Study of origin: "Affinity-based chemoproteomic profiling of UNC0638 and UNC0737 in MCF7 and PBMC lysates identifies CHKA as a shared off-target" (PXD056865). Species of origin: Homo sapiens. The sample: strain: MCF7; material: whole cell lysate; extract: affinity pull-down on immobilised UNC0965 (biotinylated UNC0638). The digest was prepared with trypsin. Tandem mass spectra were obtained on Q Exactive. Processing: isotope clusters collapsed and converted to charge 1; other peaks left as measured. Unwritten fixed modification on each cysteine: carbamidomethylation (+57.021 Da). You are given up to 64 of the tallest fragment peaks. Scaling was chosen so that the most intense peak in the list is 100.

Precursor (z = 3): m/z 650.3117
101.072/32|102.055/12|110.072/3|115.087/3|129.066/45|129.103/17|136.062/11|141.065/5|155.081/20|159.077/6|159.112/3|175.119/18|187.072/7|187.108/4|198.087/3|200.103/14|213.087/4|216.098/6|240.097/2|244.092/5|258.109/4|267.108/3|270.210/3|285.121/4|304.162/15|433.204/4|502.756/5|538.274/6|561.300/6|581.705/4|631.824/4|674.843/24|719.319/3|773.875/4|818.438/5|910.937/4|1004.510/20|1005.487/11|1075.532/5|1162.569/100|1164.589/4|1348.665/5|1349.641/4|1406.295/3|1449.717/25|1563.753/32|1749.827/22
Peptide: GAAGENTSVSAGEEKKEER (0.99)
Calculated monoisotopic mass: 1947.9134 Da
Explained intensity: 82%
Bond coverage: 13 of 18
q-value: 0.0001
From protein: Testis-specific Y-encoded-like protein 5 (TSPYL5, Q86VY4)
Protein positions: 171-189
Protein's organism: Homo sapiens
Neutral mass: 1947.913 Da
Labelled peaks:
a2	101.072
immonium E	102.055
b2	129.066
SA-H2O internal	141.065
SA internal	159.077
SV-CO internal	159.112
y1	175.119
GE internal	187.072
SV internal	187.108
NT-H2O internal	198.087
b3	200.103
NT internal	216.098
AGE-H2O internal	240.097
EN internal	244.092
AGE internal	258.109
y2	304.162
y3	433.204
y8^2	502.756
y9^2	538.274
y4	561.300
y12^2	674.843
y14-NH3^2	773.875
y6	818.438
y17^2	910.937
y8	1004.510
y9	1075.532
y10	1162.569
y12	1348.665
y13	1449.717
y14	1563.753
y16	1749.827